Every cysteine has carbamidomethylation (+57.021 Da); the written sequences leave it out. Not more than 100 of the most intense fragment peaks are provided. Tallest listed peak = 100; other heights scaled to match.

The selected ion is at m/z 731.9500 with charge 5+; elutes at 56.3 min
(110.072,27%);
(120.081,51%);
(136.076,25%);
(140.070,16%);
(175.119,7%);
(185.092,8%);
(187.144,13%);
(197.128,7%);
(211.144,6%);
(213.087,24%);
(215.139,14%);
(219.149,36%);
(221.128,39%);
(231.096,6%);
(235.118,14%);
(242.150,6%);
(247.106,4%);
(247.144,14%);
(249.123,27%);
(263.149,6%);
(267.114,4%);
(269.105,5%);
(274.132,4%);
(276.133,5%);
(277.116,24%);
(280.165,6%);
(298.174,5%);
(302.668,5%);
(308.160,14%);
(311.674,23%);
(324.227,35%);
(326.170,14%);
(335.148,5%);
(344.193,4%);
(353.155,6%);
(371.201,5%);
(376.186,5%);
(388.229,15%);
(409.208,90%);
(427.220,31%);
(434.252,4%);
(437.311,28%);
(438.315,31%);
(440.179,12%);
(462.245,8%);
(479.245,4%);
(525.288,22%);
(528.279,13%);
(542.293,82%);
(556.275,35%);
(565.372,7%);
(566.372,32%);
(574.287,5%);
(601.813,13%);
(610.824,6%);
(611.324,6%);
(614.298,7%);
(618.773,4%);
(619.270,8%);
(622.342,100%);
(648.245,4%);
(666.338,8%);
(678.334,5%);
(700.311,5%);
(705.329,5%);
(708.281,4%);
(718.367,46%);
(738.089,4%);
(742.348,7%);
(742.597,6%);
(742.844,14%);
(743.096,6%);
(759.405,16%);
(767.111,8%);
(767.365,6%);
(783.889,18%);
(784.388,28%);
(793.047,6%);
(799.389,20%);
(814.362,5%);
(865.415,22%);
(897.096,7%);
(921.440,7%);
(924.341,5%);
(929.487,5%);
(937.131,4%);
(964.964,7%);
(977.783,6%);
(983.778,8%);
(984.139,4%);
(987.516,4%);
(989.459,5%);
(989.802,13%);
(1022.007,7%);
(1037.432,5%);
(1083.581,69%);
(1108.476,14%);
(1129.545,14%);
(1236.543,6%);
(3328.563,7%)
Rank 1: ETLTFVFEYMHTDLAQYMSQHPGGLHPHNVR
Probability: 90%
PTMs: none; Backbone bonds with an ion: 14 of 30; Protein: Cyclin-dependent kinase 15 (CDK15, Q96Q40); Residues: 172-202; Organism: Homo sapiens; Order not fixed by the main ion series: E1-T2, L3-E8, Y9-H11, T12-L14, A15-Q16, S19-Q20, P22-L25, N29-V30
Annotation: 110.072 imm(H), 120.081 imm(F), 136.076 imm(Y), 175.119 y1, 187.144 int TL-CO, 197.128 int TL-H2O, 213.087 b2-H2O, 215.139 int TL, 219.149 int FV-CO, 221.128 int TF-CO, 231.096 b2, 235.118 int HP, 247.144 int FV, 249.123 int TF, 263.149 y4++, 269.105 int MH, 277.116 int FE, 311.674 y5++, 326.170 b3-H2O, 335.148 int SQH-H2O, 353.155 int SQH, 371.201 y3-NH3, 376.186 int VFE, 388.229 y3, 427.220 b4-H2O, 440.179 int FEY, 462.245 int PGGLH, 479.245 y13+++, 525.288 y4, 542.293 y10++, 574.287 b5-H2O, 610.824 y11++, 611.324 y11++ M+1, 622.342 y5, 666.338 y12-NH3++, 718.367 y13++, 759.405 y6, 783.889 y14++, 784.388 y14++ M+1, 865.415 y15++, 897.096 y23+++, 964.964 y17++, 1083.581 y10, 1129.545 y20++

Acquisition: The origin of the sample is Homo sapiens. The protease used was trypsin. Peptide fragmentation: HCD.